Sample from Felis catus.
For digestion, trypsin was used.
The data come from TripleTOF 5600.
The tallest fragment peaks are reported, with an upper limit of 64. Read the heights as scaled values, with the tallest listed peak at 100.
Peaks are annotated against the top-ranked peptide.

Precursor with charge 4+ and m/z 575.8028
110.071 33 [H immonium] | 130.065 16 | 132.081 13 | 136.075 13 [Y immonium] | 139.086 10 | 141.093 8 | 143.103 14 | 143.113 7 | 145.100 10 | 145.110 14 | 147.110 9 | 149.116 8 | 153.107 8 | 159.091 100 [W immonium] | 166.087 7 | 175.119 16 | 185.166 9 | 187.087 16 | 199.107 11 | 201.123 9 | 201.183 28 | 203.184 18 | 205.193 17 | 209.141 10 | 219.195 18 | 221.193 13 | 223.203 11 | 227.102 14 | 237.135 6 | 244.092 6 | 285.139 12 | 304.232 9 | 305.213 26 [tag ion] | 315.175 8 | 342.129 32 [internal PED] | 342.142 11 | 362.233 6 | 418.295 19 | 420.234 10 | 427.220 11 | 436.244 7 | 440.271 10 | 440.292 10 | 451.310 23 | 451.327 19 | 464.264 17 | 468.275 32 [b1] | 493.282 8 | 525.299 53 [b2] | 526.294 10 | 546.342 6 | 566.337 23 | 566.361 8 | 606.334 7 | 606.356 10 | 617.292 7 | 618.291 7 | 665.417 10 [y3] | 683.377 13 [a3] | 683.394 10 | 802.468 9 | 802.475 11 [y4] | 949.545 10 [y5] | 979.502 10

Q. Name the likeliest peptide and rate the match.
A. {"(itraq8)-YGWPEDIWFHVDK(itraq8)": "confident, 99%"}

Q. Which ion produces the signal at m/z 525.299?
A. That peak, m/z 525.299, is b2: the first 2 residues (YG), charge 1+.

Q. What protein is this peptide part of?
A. Coiled-coil domain-containing protein 25 (CCDC25, A0ABI7ZLL2), residues 85 to 97.

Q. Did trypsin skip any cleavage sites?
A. No.

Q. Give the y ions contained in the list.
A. y3, y4 and y5.